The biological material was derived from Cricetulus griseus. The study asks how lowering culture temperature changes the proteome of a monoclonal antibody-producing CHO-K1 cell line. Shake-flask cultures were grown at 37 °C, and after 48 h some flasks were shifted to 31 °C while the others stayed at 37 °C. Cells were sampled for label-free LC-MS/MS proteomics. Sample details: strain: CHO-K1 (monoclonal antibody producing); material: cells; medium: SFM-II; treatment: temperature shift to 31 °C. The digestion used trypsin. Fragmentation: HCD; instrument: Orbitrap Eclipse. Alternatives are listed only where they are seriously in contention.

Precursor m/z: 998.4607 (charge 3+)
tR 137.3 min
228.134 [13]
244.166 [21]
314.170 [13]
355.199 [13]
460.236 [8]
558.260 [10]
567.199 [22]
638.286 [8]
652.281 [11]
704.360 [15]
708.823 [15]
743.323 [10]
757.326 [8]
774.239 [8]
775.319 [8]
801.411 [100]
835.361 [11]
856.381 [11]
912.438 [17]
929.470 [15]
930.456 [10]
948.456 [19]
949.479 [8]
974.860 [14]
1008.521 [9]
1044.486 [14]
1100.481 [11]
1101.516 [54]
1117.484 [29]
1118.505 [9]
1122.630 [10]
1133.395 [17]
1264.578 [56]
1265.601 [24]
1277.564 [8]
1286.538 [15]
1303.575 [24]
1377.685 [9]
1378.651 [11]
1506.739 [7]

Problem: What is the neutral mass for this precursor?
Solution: Neutral mass: 2992.360 Da; formula: (m/z − 1.00728) × 3.

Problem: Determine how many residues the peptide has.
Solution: 26 amino acid residues.

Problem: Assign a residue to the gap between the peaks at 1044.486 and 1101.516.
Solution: Spacing 57.030 -> glycine (G), residue mass 57.021.

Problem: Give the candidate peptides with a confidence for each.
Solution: INATMEDVNEWLAELYGDQPPFSEPK
Est. probability: 0.99
Runners-up: -

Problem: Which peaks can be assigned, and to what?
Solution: 228.13: b2, 244.17: y2, 314.17: internal LAE, 355.20: y3-H2O, 460.24: y4, 704.36: y6, 757.33: b7-H2O, 775.32: b7, 801.41: y7, 856.38: b8-H2O, 912.44: y8-NH3, 929.47: y8, 930.46: y16-NH3++, 1044.49: y9, 1101.52: y10, 1117.48: b10, 1264.58: y11, 1286.54: b11-NH3, 1303.58: b11, 1377.69: y12, 1506.74: y13